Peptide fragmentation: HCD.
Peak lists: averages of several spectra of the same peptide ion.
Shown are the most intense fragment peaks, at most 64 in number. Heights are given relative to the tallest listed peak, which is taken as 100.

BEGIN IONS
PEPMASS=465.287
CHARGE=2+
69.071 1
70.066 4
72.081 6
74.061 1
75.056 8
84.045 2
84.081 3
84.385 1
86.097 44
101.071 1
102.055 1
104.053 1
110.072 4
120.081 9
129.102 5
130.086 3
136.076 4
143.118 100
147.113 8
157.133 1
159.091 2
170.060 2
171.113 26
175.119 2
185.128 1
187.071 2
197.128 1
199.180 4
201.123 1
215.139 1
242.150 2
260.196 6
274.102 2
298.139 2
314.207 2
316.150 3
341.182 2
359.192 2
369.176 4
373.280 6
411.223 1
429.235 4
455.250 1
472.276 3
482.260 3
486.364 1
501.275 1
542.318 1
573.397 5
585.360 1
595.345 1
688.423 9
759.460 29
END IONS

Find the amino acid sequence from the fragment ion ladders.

The precursor appears at m/z 465.287 with charge 2+; its neutral mass is 928.559 Da.

From the C-terminus, the y series, with water plus one proton (19.018) as its origin:
y1 147.113: +128.095 = K
y2 260.196: +113.083 = L/I
y3 373.280: +113.084 = L/I
y4 486.364: +113.084 = L/I
y5 573.397: +87.033 = S
y6 688.423: +115.026 = perhaps D
y7 759.460: +71.037 = A
Delta mass, final y ion to intact peptide (MH+): 170.11 = a gap (could be A + V, or G + L/I, in either order)

b ladder (N-terminus first), start = proton (1.007):
b2 171.113: +170.106 = a gap (could be A + V, or G + L/I, in either order)
b3 242.150: +71.037 = A

From these steps alone: (170.106 Da)A(115.026 Da)SLLLK. Mass does not tell L from I, so L stands for either.

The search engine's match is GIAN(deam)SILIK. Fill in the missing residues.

170.106 = GI (calculated 170.106)
115.026 = N(deam) (calculated 115.027)
Peptide mass: 928.559 Da (calculated).

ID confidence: very strong, 99%
Peak assignments: [(147.113, "y1"), (260.196, "y2"), (373.280, "y3"), (486.364, "y4"), (573.397, "y5"), (688.423, "y6"), (759.460, "y7"), (171.113, "b2"), (242.150, "b3"), (129.102, "y1-H2O"), (130.086, "y1-NH3"), (143.118, "a2"), (157.133, "internal IA-CO"), (185.128, "internal IA"), (187.071, "internal AN(deam)"), (201.123, "internal SI"), (274.102, "internal AN(deam)S"), (298.139, "internal N(deam)SI-H2O"), (314.207, "internal SIL"), (316.150, "internal N(deam)SI"), (429.235, "internal N(deam)SIL"), (84.081, "immonium K-NH3"), (86.097, "immonium L/I")]